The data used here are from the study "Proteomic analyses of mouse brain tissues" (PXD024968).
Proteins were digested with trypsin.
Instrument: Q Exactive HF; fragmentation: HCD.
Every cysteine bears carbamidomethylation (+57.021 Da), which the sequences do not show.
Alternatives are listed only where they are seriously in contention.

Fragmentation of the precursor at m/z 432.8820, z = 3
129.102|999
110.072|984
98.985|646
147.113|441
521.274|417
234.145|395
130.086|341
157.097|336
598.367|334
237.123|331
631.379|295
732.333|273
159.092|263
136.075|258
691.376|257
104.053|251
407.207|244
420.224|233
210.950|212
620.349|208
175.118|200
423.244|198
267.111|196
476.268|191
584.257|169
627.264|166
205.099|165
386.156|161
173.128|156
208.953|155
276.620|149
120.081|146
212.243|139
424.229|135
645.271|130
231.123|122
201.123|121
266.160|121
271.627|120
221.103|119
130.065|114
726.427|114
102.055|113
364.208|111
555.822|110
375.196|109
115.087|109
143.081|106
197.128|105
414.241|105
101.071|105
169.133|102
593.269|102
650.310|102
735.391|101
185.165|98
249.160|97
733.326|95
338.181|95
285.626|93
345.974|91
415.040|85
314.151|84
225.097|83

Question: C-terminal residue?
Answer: K, lysine.

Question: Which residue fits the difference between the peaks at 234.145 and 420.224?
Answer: Delta = 186.079; match: tryptophan (W) (residue mass 186.079).

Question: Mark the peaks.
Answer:
129.10,y1-H2O
110.07,immonium H
147.11,y1
521.27,y4
234.15,y2
130.09,y1-NH3
159.09,immonium W
691.38,y6
420.22,y3
267.11,b2
386.16,b3-H2O
645.27,b6-H2O
102.06,a1

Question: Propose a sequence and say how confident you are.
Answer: EHHTTGLTWSK (0.99)

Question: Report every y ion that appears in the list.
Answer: y1, y2, y3, y4 and y6.

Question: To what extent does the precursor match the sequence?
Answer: The theoretical m/z is 432.8826, which gives an error of -1.3 ppm.